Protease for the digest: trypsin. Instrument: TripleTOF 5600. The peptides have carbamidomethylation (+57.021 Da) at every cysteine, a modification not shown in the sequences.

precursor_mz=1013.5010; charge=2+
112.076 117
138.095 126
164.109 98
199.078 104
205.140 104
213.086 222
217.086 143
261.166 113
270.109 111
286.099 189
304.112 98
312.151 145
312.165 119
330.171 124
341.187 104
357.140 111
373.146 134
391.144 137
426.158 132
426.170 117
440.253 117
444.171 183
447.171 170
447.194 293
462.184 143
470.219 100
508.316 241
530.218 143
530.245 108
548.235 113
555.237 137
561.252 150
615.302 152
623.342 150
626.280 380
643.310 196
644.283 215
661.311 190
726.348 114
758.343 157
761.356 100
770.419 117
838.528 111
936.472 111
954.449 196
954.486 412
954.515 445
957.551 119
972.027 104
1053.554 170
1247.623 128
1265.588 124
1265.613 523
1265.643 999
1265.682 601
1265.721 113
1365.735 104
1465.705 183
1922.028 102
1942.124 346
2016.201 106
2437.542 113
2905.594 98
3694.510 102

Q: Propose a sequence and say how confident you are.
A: SSESAVTVPDVPSFDTLFK, probability 0.99

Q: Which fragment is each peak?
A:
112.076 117 unknown
138.095 126 unknown
164.109 98 unknown
199.078 104 unknown
205.140 104 unknown
213.086 222 unknown
217.086 143 unknown
261.166 113 unknown
270.109 111 unknown
286.099 189 b3-H2O+
304.112 98 b3+
312.151 145 unknown
312.165 119 unknown
330.171 124 unknown
341.187 104 unknown
357.140 111 unknown
373.146 134 unknown
391.144 137 b4+
426.158 132 unknown
426.170 117 unknown
440.253 117 unknown
444.171 183 b5-H2O+
447.171 170 unknown
447.194 293 unknown
462.184 143 b5+
470.219 100 unknown
508.316 241 y4+
530.218 143 unknown
530.245 108 unknown
548.235 113 int PSFDT
555.237 137 unknown
561.252 150 b6+
615.302 152 unknown
623.342 150 y5+
626.280 380 unknown
643.310 196 int PDVPSF
644.283 215 b7-H2O+
661.311 190 unknown
726.348 114 unknown
758.343 157 unknown
761.356 100 b8+
770.419 117 y6+
838.528 111 unknown
936.472 111 y8-H2O+
954.449 196 unknown
954.486 412 y8+
954.515 445 unknown
957.551 119 unknown
972.027 104 unknown
1053.554 170 y9+
1247.623 128 y11-H2O+
1265.588 124 unknown
1265.613 523 unknown
1265.643 999 y11+
1265.682 601 unknown
1265.721 113 unknown
1365.735 104 unknown
1465.705 183 unknown
1922.028 102 unknown
1942.124 346 unknown
2016.201 106 unknown
2437.542 113 unknown
2905.594 98 unknown
3694.510 102 unknown

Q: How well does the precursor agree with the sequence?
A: Expected m/z 1013.5044; deviation -3.4 ppm.